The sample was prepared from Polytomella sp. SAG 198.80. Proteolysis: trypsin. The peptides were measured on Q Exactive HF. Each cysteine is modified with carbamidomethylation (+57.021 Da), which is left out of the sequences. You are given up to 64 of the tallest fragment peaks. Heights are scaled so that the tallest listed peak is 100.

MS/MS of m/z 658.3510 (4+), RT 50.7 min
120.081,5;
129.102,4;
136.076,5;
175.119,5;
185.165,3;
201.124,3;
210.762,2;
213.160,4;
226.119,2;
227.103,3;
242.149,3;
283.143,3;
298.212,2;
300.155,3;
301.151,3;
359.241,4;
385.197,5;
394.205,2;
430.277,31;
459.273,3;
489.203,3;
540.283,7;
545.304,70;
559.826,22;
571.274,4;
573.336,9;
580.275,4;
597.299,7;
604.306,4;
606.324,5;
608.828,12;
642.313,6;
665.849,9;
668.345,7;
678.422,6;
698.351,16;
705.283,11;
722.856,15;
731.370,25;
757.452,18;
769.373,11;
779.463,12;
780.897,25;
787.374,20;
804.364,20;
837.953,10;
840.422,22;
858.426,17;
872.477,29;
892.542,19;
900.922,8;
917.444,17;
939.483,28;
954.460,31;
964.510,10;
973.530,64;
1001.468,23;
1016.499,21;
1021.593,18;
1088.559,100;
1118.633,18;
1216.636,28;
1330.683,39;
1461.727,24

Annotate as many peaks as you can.
m/z 175.119: y1 +R
m/z 359.241: y3 +IA
m/z 430.277: y4 +A
m/z 545.304: y5 +D
m/z 757.452: y7 +VI
m/z 872.477: y8 +D
m/z 973.530: y9 +T
m/z 1088.559: y10 +D
m/z 1216.636: y11 +K
m/z 608.828: y11 2+
m/z 1330.683: y12 +N
m/z 665.849: y12 2+
m/z 1461.727: y13 +M
m/z 731.370: y13 2+
m/z 780.897: y14 2+ +V
m/z 301.151: b3 +TAQ
m/z 858.426: b10
m/z 722.856: y13-NH3 2+
m/z 283.143: b3-H2O
m/z 540.283: b6-H2O
m/z 597.299: b7-H2O
m/z 698.351: b8-H2O
m/z 769.373: b9-H2O
m/z 840.422: b10-H2O
m/z 939.483: b11-H2O
m/z 185.165: internal VI-CO
m/z 213.160: internal VI
m/z 242.149: internal AAV
m/z 300.155: internal IDA

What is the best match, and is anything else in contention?
TAQSGLGTAAVIVMNKDTDVIDAIAR - 99%

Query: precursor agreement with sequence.
The calculated m/z is 658.3509, so the error is +0.1 ppm.

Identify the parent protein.
NADH dehydrogenase [ubiquinone] flavoprotein 1, mitochondrial (PPAR00522_LOCUS14001, A0A7S0V3A3, Polytomella parva), residues 349 to 374.

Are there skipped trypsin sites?
The number of missed sites is 1: after K16.